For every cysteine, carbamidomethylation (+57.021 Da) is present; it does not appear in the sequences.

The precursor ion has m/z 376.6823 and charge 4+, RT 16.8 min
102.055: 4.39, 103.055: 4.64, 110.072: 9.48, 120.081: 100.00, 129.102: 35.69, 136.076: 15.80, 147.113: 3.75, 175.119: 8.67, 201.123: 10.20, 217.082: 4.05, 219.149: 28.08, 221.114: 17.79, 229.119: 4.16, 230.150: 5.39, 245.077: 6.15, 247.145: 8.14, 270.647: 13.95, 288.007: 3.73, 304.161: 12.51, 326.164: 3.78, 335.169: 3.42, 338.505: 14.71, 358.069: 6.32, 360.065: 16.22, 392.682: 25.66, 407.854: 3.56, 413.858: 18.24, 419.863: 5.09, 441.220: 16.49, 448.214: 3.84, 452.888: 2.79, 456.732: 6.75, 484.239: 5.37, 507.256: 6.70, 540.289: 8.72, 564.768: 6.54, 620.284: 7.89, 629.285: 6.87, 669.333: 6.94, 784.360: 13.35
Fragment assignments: 175.119 = y1, 304.161 = y2, 441.220 = y3, 221.114 = y3++, 540.289 = y4, 270.647 = y4++, 669.333 = y5, 335.169 = y5++, 784.360 = y6, 392.682 = y6++, 456.732 = y7++, 507.256 = y8++, 338.505 = y8+++, 564.768 = y9++, 629.285 = y10++, 419.863 = y10+++, 452.888 = y11+++, 247.145 = b2, 326.164 = y5-H2O++, 448.214 = y7-NH3++, 620.284 = y10-H2O++, 219.149 = a2, 201.123 = VE-CO internal, 217.082 = DT internal, 229.119 = VE internal, 230.150 = TK internal, 245.077 = ED internal, 102.055 = imm. E, 110.072 = imm. H, 120.081 = imm. F
ID: FVEDTKN[Deamidated]EVHER (99%)
Elemental formula: C64H98N18O24; Matched intensity: 77%; From protein: Carbonyl reductase [NADPH] 3 (CBR3, O75828); Protein positions: 175-186

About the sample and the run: Sample origin: Homo sapiens. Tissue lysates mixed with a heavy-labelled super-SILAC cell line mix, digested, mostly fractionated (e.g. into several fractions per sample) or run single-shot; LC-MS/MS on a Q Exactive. Proteolytic enzyme: trypsin. Fragmentation by HCD.